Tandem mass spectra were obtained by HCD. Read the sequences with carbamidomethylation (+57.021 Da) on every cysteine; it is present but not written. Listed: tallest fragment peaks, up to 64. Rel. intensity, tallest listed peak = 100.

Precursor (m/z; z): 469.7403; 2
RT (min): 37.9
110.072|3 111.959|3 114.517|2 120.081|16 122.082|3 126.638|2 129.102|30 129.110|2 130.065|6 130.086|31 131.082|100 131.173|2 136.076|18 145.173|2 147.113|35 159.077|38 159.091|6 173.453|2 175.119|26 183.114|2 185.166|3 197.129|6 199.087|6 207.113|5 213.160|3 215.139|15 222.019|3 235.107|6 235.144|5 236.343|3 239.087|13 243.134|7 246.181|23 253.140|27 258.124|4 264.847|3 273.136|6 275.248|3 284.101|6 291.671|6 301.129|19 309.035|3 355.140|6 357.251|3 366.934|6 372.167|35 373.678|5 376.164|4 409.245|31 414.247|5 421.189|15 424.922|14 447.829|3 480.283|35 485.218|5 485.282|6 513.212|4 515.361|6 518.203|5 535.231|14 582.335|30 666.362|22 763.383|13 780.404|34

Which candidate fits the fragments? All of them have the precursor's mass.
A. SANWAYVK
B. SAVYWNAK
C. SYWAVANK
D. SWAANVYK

The answer is A, SANWAYVK. Count of matched b and y ions: 7 for A, 3 for B, 1 for C and 2 for D.

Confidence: 99%
Annotation: 147.113 y1 | 246.181 y2 | 409.245 y3 | 480.283 y4 | 666.362 y5 | 780.404 y6 | 159.077 b2 | 129.102 y1-H2O | 130.086 y1-NH3 | 763.383 y6-NH3 | 513.212 b5-NH3 | 131.082 a2 | 207.113 internal AY-CO | 235.107 internal AY | 258.124 internal WA | 273.136 internal NW-CO | 301.129 internal NW | 372.167 internal ANW | 421.189 internal WAY | 535.231 internal NWAY | 136.076 imm. Y | 159.091 imm. W